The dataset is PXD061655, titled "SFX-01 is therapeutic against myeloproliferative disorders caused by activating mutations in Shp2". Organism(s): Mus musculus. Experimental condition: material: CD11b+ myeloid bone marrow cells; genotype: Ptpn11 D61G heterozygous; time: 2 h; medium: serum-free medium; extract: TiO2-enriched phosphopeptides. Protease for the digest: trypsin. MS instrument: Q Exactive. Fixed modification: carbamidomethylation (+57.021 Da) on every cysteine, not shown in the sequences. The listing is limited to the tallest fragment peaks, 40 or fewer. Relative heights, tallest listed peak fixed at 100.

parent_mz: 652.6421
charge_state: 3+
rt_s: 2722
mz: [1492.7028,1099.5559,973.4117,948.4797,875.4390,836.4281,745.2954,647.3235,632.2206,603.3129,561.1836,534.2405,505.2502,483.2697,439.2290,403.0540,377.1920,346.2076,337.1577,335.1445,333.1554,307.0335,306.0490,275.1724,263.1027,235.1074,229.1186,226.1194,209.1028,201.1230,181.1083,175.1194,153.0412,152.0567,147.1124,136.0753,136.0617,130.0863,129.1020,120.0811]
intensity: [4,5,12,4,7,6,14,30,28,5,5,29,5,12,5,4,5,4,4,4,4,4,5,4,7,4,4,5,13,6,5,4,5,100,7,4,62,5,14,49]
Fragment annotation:
imm. F 120.0811
y_1-H2O 129.1020
y_1-NH3 130.0863
y_1 147.1124
a_2 181.1083
int(LD-CO) 201.1230
b_2 209.1028
int(QP) 226.1194
int(LD) 229.1186
int(DF-CO) 235.1074
int(DF) 263.1027
y_2 275.1724
int(FGQ) 333.1554
b_4-H3PO4 335.1445
y_3 346.2076
int(PAHA) 377.1920
y_4 483.2697
int(PAHAQ) 505.2502
b_7-H3PO4 534.2405
b_6 561.1836
b_7 632.2206
b_8-H3PO4 647.3235
b_8 745.2954
y_8 836.4281
b_10-H3PO4 875.4390
b_10 973.4117
Best match: HAGS[Phospho]AGALLDFGQPAHAQK
Assignment confidence: very strong
Molecular formula: C82H127N26O28P
Calculated monoisotopic mass: 1954.9051 Da
Precursor mass error: -0.3 ppm
Backbone bonds with an ion: 10 of 18
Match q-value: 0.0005
Organism: Mus musculus
Neutral mass: 1954.904 Da